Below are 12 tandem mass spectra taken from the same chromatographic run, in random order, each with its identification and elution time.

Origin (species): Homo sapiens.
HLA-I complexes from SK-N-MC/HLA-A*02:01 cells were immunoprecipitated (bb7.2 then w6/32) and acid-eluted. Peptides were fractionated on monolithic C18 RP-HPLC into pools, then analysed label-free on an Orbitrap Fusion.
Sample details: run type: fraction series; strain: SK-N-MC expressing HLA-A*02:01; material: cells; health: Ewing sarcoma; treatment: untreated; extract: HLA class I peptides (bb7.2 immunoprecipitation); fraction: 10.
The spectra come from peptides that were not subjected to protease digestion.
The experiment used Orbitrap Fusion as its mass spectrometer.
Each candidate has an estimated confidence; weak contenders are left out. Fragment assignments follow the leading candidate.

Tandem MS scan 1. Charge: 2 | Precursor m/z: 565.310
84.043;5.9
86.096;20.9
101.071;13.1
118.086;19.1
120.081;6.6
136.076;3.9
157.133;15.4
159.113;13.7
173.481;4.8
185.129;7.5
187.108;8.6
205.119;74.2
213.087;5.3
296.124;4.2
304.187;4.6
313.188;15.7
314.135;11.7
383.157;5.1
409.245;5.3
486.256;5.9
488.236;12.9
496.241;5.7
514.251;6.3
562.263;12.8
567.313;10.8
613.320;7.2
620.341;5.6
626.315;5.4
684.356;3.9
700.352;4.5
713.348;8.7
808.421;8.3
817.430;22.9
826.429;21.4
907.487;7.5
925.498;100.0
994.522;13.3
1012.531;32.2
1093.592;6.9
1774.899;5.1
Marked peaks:
* 118.086 = y1
* 205.119 = y2
* 304.187 = y3
* 817.430 = y8
* 185.129 = b2
* 313.188 = b3
* 626.315 = b6
* 713.348 = b7
* 826.429 = b8
* 925.498 = b9
* 1012.531 = b10
* 187.108 = y2-H2O
* 808.421 = b8-H2O
* 907.487 = b9-H2O
* 994.522 = b10-H2O
* 157.133 = a2
* 213.087 = int. PD
* 296.124 = int. PDT-H2O
* 314.135 = int. PDT
* 514.251 = int. PDTSL
* 613.320 = int. PDTSLV
* 84.043 = imm. Q-NH3
* 86.096 = imm. L/I
* 101.071 = imm. Q
Peptide: AIQPDTSLVSV
Reliability: high
RT: 74.4 min

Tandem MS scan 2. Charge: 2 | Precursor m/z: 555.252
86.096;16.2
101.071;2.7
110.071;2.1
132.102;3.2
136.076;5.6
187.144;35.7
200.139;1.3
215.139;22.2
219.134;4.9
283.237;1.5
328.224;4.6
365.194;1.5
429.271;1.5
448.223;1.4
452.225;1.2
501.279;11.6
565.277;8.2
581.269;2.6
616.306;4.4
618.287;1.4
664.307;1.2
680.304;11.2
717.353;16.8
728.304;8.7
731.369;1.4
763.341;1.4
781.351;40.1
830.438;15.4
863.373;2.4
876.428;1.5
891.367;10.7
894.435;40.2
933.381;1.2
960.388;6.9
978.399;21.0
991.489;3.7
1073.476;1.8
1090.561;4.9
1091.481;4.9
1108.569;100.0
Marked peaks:
* 132.102 = y1
* 219.134 = y2
* 365.194 = b3
* 452.225 = b4
* 581.269 = b5
* 728.304 = b6
* 891.367 = b7
* 978.399 = b8
* 664.307 = b6-CH4SO
* 960.388 = b8-H2O
* 200.139 = a2
* 863.373 = a7
* 86.096 = imm. L/I
* 110.071 = imm. H
* 136.076 = imm. Y
Peptide: NIHSEM[+15.9949]YSL
Reliability: high
Probable second peptide in the scan: TLITDGM[+15.9949]RSV (2+, m/z 554.79): b2 215.139, b3 328.224, b4 429.271, y5 565.277, y6 680.304, y7 781.351, y8 894.435, b9 991.489
RT: 44.1 min

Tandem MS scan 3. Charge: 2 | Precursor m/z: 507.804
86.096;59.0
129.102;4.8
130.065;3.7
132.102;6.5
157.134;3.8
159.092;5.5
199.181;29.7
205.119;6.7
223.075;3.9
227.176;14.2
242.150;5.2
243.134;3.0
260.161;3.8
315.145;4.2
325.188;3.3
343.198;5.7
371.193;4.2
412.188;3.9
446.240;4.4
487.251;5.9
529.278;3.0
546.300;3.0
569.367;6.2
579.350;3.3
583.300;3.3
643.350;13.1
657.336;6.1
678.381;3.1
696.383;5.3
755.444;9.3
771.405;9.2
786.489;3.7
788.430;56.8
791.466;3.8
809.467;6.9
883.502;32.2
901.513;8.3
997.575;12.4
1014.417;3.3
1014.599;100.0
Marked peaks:
* 132.102 = y1
* 260.161 = y2
* 446.240 = y3
* 788.430 = y6
* 901.513 = y7
* 227.176 = b2
* 569.367 = b5
* 755.444 = b6
* 883.502 = b7
* 242.150 = y2-H2O
* 243.134 = y2-NH3
* 771.405 = y6-NH3
* 199.181 = a2
* 1014.599 = p
* 315.145 = int. WQ
* 343.198 = int. DKV
* 529.278 = int. DKVW
* 86.096 = imm. L/I
* 159.092 = imm. W
Peptide: LIDKVWQL
Reliability: high
RT: 77.6 min

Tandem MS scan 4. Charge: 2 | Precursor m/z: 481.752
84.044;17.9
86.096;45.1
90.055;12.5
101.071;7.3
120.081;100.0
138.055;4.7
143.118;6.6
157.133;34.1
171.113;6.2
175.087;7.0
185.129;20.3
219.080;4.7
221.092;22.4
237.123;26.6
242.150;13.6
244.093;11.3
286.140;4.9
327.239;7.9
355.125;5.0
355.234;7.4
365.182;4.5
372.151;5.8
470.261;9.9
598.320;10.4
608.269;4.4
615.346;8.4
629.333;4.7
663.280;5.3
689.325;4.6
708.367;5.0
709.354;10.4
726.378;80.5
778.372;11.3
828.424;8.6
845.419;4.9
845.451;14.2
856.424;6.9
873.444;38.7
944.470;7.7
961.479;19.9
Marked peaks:
* 90.055 = y1
* 237.123 = y2
* 365.182 = y3
* 608.269 = y5
* 778.372 = y7
* 185.129 = b2
* 242.150 = b3
* 355.234 = b4
* 470.261 = b5
* 598.320 = b6
* 726.378 = b7
* 873.444 = b8
* 708.367 = b7-H2O
* 709.354 = b7-NH3
* 856.424 = b8-NH3
* 157.133 = a2
* 327.239 = a4
* 845.451 = a8
* 143.118 = int. LG-CO
* 171.113 = int. LG
* 244.093 = int. DQ
* 286.140 = int. GLD
* 372.151 = int. DQQ
* 84.044 = imm. Q-NH3
* 86.096 = imm. L/I
* 101.071 = imm. Q
* 120.081 = imm. F
Peptide: ALGLDQQFA
Reliability: high
RT: 73.7 min

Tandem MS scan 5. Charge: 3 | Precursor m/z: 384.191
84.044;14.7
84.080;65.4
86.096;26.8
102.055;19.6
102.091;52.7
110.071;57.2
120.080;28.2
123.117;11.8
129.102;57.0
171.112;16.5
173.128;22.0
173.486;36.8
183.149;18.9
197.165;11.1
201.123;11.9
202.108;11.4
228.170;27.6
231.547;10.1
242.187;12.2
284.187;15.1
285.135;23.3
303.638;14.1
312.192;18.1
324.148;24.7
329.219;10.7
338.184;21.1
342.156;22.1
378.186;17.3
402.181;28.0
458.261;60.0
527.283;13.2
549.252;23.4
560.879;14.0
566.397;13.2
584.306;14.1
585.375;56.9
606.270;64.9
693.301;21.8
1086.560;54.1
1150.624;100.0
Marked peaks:
* 402.181 = y3
* 549.252 = y4
* 606.270 = y5
* 303.638 = y5 2+
* 693.301 = y6
* 242.187 = b2
* 329.219 = b3
* 458.261 = b4
* 201.123 = y2-CH4SO
* 338.184 = y3-CH4SO
* 312.192 = b3-NH3
* 527.283 = b5-H2O
* 584.306 = b6-H2O
* 378.186 = p-H2O 3+
* 342.156 = int. GFH
* 84.044 = imm. E-H2O
* 84.080 = imm. K-NH3
* 86.096 = imm. L/I
* 102.055 = imm. E
* 110.071 = imm. H
* 120.080 = imm. F
Peptide: KLSESGFHM[+15.9949]V
Reliability: high
RT: 33.1 min

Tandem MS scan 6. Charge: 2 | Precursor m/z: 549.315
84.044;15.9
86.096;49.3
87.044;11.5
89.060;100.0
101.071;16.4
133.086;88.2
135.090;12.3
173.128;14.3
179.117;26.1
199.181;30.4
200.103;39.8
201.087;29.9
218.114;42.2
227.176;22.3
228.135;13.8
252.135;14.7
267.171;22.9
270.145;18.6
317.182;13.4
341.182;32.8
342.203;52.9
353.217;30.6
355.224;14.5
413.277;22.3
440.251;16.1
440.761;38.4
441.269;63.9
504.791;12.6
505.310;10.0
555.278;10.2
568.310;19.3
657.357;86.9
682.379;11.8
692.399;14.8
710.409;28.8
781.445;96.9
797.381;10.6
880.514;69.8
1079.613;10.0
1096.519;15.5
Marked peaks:
* 218.114 = y2
* 317.182 = y3
* 657.357 = y7
* 227.176 = b2
* 342.203 = b3
* 441.269 = b4
* 710.409 = b7
* 781.445 = b8
* 880.514 = b9
* 200.103 = y2-H2O
* 201.087 = y2-NH3
* 692.399 = b7-H2O
* 199.181 = a2
* 413.277 = a4
* 228.135 = int. VQ
* 252.135 = int. PTA-H2O
* 270.145 = int. PTA
* 341.182 = int. PTAA
* 440.251 = int. PTAAV
* 568.310 = int. PTAAVQ
* 84.044 = imm. Q-NH3
* 86.096 = imm. L/I
* 101.071 = imm. Q
Peptide: LLDVPTAAVQA
Reliability: high
RT: 76.0 min

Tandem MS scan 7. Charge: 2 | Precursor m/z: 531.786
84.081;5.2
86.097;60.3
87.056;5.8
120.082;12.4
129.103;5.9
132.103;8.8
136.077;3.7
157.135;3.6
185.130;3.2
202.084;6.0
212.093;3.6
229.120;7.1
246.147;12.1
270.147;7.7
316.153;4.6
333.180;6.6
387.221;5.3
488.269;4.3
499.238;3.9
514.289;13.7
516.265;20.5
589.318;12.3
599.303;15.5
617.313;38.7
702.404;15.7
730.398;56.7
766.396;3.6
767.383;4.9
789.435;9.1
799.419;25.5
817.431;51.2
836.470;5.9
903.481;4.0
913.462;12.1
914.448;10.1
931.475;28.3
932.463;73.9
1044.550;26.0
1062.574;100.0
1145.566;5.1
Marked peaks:
* 132.103 = y1
* 246.147 = y2
* 333.180 = y3
* 387.221 = b3
* 516.265 = b4
* 617.313 = b5
* 730.398 = b6
* 817.431 = b7
* 931.475 = b8
* 229.120 = y2-NH3
* 316.153 = y3-NH3
* 499.238 = b4-NH3
* 599.303 = b5-H2O
* 799.419 = b7-H2O
* 913.462 = b8-H2O
* 914.448 = b8-NH3
* 488.269 = a4
* 589.318 = a5
* 702.404 = a6
* 789.435 = a7
* 903.481 = a8
* 1062.574 = p
* 202.084 = int. SN
* 86.097 = imm. L/I
* 87.056 = imm. N
Peptide: RMVETLSNL
Reliability: high
RT: 59.4 min

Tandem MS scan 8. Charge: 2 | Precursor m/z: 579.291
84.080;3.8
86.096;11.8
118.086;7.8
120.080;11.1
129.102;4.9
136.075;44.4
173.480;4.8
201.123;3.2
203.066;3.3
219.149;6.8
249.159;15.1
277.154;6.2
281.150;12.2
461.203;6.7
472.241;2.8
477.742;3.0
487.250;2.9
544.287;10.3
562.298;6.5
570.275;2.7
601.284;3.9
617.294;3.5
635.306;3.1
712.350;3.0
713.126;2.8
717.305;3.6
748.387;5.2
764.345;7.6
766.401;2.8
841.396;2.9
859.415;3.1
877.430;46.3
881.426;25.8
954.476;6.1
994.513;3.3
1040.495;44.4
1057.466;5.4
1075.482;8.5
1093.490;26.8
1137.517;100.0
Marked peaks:
* 118.086 = y1
* 281.150 = y2
* 766.401 = y6
* 881.426 = y7
* 994.513 = y8
* 277.154 = b2
* 635.306 = b5
* 748.387 = b6
* 877.430 = b7
* 1040.495 = b8
* 617.294 = b5-H2O
* 859.415 = b7-H2O
* 249.159 = a2
* 472.241 = int. IDKD
* 84.080 = imm. K-NH3
* 86.096 = imm. L/I
* 136.075 = imm. Y
Peptide: YIDKDLEYV
Reliability: high
RT: 61.4 min

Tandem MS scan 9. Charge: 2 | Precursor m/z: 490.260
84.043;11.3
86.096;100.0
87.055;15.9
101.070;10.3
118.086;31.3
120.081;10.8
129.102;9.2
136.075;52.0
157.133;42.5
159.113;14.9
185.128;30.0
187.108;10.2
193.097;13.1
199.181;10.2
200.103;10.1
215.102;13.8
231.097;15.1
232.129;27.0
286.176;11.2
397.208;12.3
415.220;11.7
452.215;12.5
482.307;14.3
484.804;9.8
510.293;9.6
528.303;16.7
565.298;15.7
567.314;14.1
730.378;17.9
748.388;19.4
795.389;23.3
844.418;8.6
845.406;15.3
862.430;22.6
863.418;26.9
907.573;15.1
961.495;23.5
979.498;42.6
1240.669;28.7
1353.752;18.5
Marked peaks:
* 118.086 = y1
* 232.129 = y2
* 452.215 = y4
* 565.298 = y5
* 795.389 = y7
* 185.128 = b2
* 286.176 = b3
* 415.220 = b4
* 528.303 = b5
* 748.388 = b7
* 862.430 = b8
* 215.102 = y2-NH3
* 397.208 = b4-H2O
* 510.293 = b5-H2O
* 567.314 = b6-H2O
* 730.378 = b7-H2O
* 844.418 = b8-H2O
* 845.406 = b8-NH3
* 157.133 = a2
* 231.097 = int. TE
* 84.043 = imm. E-H2O
* 86.096 = imm. L/I
* 87.055 = imm. N
* 136.075 = imm. Y
Peptide: ALTELGYNV
Reliability: high
RT: 74.6 min

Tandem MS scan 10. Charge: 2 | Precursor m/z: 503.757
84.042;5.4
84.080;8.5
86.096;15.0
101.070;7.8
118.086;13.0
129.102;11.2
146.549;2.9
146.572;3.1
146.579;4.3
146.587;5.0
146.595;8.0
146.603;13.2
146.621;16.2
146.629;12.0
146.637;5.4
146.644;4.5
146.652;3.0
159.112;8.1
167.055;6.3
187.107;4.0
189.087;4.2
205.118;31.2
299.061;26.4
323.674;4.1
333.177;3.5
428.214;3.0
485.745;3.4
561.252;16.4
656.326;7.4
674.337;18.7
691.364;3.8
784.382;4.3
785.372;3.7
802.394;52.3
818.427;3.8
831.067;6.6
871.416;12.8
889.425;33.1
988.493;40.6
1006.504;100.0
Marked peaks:
* 118.086 = y1
* 205.118 = y2
* 333.177 = y3
* 818.427 = y7
* 189.087 = b2
* 561.252 = b5
* 674.337 = b6
* 802.394 = b7
* 889.425 = b8
* 187.107 = y2-H2O
* 428.214 = b4-H2O
* 656.326 = b6-H2O
* 784.382 = b7-H2O
* 785.372 = b7-NH3
* 871.416 = b8-H2O
* 1006.504 = p
* 84.080 = imm. K-NH3
* 86.096 = imm. L/I
* 101.070 = imm. Q
Peptide: STKEDIQSV
Reliability: high
RT: 28.0 min

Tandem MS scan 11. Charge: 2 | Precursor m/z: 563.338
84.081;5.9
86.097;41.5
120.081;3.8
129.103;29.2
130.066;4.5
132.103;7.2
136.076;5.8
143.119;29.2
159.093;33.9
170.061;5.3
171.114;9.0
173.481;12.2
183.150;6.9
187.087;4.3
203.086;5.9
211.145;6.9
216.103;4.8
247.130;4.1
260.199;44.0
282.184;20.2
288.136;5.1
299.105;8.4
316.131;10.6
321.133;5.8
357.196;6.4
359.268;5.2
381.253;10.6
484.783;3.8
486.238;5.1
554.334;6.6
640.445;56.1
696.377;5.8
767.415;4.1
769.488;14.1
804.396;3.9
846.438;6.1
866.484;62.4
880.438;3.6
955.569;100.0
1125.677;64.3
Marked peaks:
* 132.103 = y1
* 260.199 = y2
* 359.268 = y3
* 640.445 = y6
* 769.488 = y7
* 955.569 = y8
* 171.114 = b2
* 357.196 = b3
* 486.238 = b4
* 696.377 = b6
* 767.415 = b7
* 866.484 = b8
* 143.119 = a2
* 554.334 = p-H2O 2+
* 1125.677 = p
* 183.150 = int. PL-CO
* 211.145 = int. PL
* 282.184 = int. PLA
* 288.136 = int. WE-CO
* 316.131 = int. WE
* 381.253 = int. PLAV
* 84.081 = imm. K-NH3
* 86.097 = imm. L/I
* 159.093 = imm. W
Peptide: GIWEPLAVKL
Reliability: high
RT: 91.0 min

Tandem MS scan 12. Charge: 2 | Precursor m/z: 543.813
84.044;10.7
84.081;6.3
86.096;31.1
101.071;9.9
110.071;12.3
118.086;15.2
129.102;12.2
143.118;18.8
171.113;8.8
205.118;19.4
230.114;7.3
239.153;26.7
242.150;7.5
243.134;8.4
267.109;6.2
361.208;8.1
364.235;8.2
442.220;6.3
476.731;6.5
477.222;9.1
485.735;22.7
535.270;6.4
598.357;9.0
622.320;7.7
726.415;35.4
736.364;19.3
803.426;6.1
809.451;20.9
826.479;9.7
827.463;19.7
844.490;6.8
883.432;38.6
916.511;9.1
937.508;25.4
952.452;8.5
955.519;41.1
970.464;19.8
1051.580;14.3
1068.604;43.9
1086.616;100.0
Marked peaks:
* 361.208 = y3
* 803.426 = y7
* 916.511 = y8
* 171.113 = b2
* 598.357 = b6
* 726.415 = b7
* 827.463 = b8
* 955.519 = b9
* 242.150 = y2-H2O
* 243.134 = y2-NH3
* 809.451 = b8-H2O
* 937.508 = b9-H2O
* 143.118 = a2
* 1086.616 = p
* 84.044 = imm. Q-NH3
* 84.081 = imm. K-NH3
* 86.096 = imm. L/I
* 101.071 = imm. Q
Peptide: GLLKDAQTQL
Reliability: high
RT: 58.1 min